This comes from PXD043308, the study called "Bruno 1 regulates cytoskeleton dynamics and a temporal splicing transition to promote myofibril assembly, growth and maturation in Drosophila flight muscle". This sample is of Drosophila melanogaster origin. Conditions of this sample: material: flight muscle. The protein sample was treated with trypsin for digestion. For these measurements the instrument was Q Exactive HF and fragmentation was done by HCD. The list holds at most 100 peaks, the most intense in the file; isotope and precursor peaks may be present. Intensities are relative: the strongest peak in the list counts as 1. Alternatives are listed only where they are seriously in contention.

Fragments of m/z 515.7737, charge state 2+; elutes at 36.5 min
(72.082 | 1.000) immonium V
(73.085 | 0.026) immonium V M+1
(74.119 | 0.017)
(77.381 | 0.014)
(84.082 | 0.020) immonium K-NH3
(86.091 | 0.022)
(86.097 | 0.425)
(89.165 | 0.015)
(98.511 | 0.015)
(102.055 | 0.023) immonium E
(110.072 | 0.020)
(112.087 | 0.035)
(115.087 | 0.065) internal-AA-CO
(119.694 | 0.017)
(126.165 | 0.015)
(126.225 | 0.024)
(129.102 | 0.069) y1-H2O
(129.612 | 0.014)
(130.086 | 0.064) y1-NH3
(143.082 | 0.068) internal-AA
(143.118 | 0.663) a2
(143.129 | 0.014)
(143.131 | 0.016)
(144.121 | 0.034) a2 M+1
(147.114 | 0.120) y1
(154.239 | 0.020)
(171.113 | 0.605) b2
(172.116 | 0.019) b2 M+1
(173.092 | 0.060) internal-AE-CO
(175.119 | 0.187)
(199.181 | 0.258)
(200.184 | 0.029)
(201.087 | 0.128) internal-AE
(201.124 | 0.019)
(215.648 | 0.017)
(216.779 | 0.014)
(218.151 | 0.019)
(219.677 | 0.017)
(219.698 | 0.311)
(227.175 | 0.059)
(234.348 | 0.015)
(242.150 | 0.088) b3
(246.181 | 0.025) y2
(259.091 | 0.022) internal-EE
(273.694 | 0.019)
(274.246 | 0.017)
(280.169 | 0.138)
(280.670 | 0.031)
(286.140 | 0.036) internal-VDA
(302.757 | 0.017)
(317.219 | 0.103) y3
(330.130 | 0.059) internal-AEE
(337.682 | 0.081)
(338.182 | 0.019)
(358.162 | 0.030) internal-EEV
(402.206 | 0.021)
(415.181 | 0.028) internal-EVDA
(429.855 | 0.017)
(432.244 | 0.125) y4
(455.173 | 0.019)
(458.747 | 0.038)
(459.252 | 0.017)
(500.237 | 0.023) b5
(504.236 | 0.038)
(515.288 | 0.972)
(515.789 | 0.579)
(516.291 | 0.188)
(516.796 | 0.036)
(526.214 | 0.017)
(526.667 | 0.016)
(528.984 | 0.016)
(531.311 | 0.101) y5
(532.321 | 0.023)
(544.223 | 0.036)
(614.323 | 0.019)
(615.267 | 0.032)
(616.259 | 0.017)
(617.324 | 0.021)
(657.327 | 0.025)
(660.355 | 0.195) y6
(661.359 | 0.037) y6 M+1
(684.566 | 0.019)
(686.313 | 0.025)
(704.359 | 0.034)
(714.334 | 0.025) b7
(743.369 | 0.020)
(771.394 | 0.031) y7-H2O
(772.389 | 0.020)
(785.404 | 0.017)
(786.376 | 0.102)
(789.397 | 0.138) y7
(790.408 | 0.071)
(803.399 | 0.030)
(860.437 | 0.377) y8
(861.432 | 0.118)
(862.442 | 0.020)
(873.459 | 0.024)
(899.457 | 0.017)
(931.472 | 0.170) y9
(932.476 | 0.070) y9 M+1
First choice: VAAEEVDAVK (firm)
Modifications: none
Share of listed intensity explained: 50%
Cleavages seen: 9 of 9
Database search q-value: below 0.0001
Species: Drosophila melanogaster
Observed mass: 1029.533 Da